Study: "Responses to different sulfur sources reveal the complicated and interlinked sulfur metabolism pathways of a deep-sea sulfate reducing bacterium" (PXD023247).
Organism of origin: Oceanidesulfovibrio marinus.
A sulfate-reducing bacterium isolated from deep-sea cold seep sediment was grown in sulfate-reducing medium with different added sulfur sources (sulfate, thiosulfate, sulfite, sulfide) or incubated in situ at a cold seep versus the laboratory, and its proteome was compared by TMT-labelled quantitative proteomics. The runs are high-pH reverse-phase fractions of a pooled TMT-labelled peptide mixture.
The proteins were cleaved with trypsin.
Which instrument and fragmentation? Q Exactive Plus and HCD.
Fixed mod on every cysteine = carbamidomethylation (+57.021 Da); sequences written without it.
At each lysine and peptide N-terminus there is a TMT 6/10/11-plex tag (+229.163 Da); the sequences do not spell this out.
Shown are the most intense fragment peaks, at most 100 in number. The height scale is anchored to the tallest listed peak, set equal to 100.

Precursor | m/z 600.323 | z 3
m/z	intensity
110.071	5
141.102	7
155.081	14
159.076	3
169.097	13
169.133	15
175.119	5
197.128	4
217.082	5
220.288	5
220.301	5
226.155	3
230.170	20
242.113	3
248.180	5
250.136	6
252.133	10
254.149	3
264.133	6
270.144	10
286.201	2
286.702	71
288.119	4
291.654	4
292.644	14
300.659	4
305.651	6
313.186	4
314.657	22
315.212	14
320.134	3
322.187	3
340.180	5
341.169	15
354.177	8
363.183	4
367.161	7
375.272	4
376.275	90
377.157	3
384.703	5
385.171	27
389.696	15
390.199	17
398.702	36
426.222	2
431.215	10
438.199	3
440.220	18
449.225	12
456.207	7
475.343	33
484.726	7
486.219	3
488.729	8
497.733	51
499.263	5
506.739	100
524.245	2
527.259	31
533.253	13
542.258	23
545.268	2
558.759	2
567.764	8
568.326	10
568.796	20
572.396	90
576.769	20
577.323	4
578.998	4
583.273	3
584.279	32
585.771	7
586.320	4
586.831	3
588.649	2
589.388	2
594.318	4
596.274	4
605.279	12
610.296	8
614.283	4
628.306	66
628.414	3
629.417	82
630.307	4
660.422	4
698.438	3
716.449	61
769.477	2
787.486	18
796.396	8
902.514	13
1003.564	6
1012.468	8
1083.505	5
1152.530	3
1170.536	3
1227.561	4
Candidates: {"CHTPATDASGPVK": "almost certain, 99%"}
PTMs: only the fixed ones
Elemental formula: C71[13C]8H129N19[15N]2O24S
Calculated monoisotopic mass: 1797.9449 Da
Backbone bonds with an ion: 12 of 12
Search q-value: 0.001
Order taken from the database: none
Peak annotations: 110.071: imm(H) | 141.102: int. PA-28 | 155.081: int. GP | 159.076: int. AS | 169.097: int. PA | 169.133: int. PV-28 | 197.128: int. PV | 217.082: int. TD | 230.170: cleaved tag | 242.113: int. SGP | 252.133: int. TPA-18 | 254.149: int. GPV | 264.133: b2^2+ | 270.144: int. TPA | 286.702: y3^2+ | 288.119: int. ATD | 305.651: b3-18^2+ | 314.657: b3^2+ | 315.212: y4^2+ | 354.177: b4-18^2+ | 363.183: b4^2+ | 376.275: y1 | 385.171: int. PATD | 389.696: b5-18^2+ | 390.199: b1 | 398.702: b5^2+ | 440.220: b6-18^2+ | 449.225: b6^2+ | 456.207: int. PATDA | 475.343: y2 | 497.733: b7-18^2+ | 499.263: a2 | 506.739: b7^2+ | 527.259: b2 | 533.253: b8-18^2+ | 542.258: b8^2+ | 572.396: y3 | 576.769: b9-18^2+ | 577.323: y10-18^2+ | 585.771: b9^2+ | 594.318: precursor-18^3+ | 605.279: b10-18^2+ | 610.296: b3-18 | 614.283: b10^2+ | 628.306: b3 | 629.417: y4 | 698.438: y5-18 | 716.449: y5 | 769.477: y6-18 | 787.486: y6 | 796.396: b5 | 902.514: y7 | 1003.564: y8 | 1012.468: b7 | 1083.505: b8 | 1152.530: b9-18 | 1170.536: b9 | 1227.561: b10